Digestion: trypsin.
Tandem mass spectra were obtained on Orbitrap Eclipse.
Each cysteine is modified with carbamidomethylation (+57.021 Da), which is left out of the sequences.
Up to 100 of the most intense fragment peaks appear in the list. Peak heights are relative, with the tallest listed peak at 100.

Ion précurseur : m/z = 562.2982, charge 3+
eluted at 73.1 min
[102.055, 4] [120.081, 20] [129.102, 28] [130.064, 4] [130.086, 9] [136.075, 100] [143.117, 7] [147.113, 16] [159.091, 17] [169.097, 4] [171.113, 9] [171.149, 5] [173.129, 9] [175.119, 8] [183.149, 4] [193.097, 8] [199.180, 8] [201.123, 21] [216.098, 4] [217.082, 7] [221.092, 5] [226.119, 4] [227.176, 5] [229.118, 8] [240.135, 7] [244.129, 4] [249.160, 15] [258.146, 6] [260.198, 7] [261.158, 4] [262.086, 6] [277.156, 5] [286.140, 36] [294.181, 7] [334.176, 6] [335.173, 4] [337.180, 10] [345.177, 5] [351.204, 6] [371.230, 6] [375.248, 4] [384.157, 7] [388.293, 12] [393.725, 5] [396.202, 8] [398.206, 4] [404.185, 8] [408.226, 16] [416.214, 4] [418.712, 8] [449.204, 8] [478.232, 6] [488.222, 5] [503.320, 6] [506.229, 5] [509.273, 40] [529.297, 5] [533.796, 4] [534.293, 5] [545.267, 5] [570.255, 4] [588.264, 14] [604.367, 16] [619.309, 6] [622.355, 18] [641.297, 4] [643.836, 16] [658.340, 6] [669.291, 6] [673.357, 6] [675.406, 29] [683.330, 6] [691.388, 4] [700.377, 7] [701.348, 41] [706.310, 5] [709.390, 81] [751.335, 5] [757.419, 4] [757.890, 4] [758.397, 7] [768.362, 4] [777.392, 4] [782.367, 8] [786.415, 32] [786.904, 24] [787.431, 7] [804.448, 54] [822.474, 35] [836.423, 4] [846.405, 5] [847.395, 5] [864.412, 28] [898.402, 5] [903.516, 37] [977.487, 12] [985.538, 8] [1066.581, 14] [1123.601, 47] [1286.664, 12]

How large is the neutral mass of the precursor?
1683.873 Da; that is (m/z − 1.00728) times 3.

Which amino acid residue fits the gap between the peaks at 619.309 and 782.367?
The spacing of 163.058 matches tyrosine (Y), whose residue mass is 163.063.

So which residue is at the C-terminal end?
Lysine (K)

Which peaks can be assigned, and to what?
imm(E): 102.055
y1-18: 129.102
y1-17: 130.086
imm(Y): 136.075
a2: 143.117
y1: 147.113
b2: 171.113
int(YG-28): 193.097
int(DL-28): 201.123
int(YG): 221.092
int(DL): 229.118
int(DK): 244.129
int(LY-28): 249.160
a3: 258.146
y2: 260.198
int(LY): 277.156
b3: 286.140
int(LYG): 334.176
int(TDK): 345.177
int(YGY): 384.157
y3: 388.293
y7-18^2: 393.725
int(ATDK): 416.214
int(GDLY): 449.204
y4: 503.320
y9^2: 533.796
y5: 604.367
b6: 619.309
y11^2: 643.836
y6: 675.406
y12^2: 700.377
y13^2: 757.890
y13^2 M+1: 758.397
y14-18^2: 777.392
b7: 782.367
y7: 804.448
y8: 903.516
y9: 1066.581
y10: 1123.601
y11: 1286.664

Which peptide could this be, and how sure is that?
IGDLYGYVEATDKIK [99%]
Likely co-fragmented peptide: TDEKNIYISITGGFK, charge 3, m/z 562.63; its peaks: b2 217.082, y2 294.181, y3 351.204, y4 408.226, y5 509.273, b5 588.264, y6 622.355, b6 701.348, y7 709.390, y8 822.474, b7 864.412, y9 985.538